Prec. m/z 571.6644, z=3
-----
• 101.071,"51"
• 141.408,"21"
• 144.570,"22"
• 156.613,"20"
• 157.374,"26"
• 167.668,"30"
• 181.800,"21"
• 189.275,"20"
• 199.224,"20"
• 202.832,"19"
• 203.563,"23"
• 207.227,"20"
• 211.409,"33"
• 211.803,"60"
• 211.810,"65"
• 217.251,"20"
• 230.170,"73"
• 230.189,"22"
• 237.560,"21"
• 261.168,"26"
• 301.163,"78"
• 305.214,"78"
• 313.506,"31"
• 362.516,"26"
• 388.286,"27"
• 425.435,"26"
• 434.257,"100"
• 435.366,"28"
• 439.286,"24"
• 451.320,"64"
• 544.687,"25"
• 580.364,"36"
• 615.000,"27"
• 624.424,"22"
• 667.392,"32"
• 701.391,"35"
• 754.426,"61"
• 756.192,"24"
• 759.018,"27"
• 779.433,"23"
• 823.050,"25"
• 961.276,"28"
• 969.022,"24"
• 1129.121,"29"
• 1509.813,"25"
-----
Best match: (tmtpro)-EQRQLSSEK(tmtpro) (almost certain)
Formula: C60[13C]14H127N17[15N]4O24
Calculated mass: 1711.9714 Da
Precursor mass error: -0.0 ppm
Bonds covered: 5 of 8
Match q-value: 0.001
From protein: Early endosome antigen 1 (EEA1, Q15075)
Neutral mass: 1711.971 Da
Stretches of unproven order: Q2-L5
Ions assigned: 434.257 -> b1 | 305.214 -> tag ion | 451.320 -> y1 | 754.426 -> y4 | 101.071 -> immonium Q | 580.364 -> y2 | 701.391 -> b3-NH3 | 667.392 -> y3

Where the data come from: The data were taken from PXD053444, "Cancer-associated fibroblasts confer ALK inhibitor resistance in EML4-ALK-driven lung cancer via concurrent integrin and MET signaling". Source species: Homo sapiens. Sample conditions: run type: fraction series; extract: whole proteome (no phospho-enrichment); tmt channels: vehicle (DMSO) or ALK inhibitor (AL1), monoculture or coculture with fibroblasts, 4 replicates each; fraction: 11. The digesting enzyme was trypsin. Instrument and fragmentation method: Q Exactive, HCD.